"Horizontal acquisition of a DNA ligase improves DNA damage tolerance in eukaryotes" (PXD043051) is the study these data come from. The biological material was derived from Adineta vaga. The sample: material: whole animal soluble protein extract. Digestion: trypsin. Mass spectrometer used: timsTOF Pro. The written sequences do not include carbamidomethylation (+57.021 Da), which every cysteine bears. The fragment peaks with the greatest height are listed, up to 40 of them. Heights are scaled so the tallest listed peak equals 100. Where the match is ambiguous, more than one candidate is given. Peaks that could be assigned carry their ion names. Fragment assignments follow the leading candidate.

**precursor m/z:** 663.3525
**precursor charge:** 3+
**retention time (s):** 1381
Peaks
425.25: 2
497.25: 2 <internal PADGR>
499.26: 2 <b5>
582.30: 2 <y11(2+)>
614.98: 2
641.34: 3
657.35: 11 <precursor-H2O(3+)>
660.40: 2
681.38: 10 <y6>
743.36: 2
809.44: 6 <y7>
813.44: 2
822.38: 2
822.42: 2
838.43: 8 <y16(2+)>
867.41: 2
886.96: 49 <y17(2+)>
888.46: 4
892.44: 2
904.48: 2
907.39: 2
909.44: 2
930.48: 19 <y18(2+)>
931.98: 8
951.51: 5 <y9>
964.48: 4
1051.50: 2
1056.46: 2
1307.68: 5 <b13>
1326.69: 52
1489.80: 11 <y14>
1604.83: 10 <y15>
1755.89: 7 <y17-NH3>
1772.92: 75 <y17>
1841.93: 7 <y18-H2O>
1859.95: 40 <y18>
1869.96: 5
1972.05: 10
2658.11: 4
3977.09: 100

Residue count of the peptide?
A total of 19 residues.

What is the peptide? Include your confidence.
1. KSPADGRLPDAAQGAQHIR 0.99

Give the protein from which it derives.
Cytochrome c peroxidase, mitochondrial (EDS130_LOCUS31863, A0A815F602, Adineta ricciae), residues 196 to 214 (shared; other genes: 4).